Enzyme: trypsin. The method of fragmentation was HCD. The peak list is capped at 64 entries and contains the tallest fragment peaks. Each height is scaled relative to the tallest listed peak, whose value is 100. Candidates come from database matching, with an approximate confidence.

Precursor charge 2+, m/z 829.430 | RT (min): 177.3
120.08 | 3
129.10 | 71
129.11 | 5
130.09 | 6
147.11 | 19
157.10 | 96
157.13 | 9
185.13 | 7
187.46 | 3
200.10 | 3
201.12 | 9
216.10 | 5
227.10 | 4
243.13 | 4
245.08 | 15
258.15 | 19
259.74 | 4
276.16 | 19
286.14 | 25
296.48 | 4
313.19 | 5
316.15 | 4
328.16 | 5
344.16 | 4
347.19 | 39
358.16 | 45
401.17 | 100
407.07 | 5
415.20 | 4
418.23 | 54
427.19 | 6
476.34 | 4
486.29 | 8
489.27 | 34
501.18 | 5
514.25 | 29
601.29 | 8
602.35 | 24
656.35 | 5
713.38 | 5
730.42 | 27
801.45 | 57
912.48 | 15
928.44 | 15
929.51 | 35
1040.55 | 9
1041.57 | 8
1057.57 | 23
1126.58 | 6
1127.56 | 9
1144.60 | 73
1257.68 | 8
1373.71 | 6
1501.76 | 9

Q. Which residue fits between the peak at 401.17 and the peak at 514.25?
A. Gap 113.08: leucine or isoleucine (L/I), residue mass 113.08.

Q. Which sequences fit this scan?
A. (+43.01)-IEDLSQQAQLAAAEK (0.90)

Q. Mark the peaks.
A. 147.11 y1; 276.16 y2; 347.19 y3; 418.23 y4; 489.27 y5; 602.35 y6; 730.42 y7; 801.45 y8; 929.51 y9; 1057.57 y10; 1144.60 y11; 1257.68 y12; 1501.76 y14; 157.10 b1; 286.14 b2; 401.17 b3; 514.25 b4; 601.29 b5; 928.44 b8; 130.09 y1-NH3; 713.38 y7-NH3; 912.48 y9-NH3; 1040.55 y10-NH3; 1126.58 y11-H2O; 1127.56 y11-NH3; 129.10 a1; 258.15 a2; 157.13 internal-LA-CO; 185.13 internal-LA; 200.10 internal-QA; 201.12 internal-LS; 216.10 internal-SQ; 245.08 internal-ED; 313.19 internal-AQL; 316.15 internal-DLS; 328.16 internal-QQA; 344.16 internal-SQQ; 358.16 internal-EDL; 415.20 internal-SQQA

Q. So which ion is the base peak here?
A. Ion: b3. m/z: 401.17. Corresponds to the first 3 residues (IED), charge 1+.

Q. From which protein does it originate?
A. Nascent polypeptide-associated complex subunit alpha (NACA, Q13765), residues 128 to 142.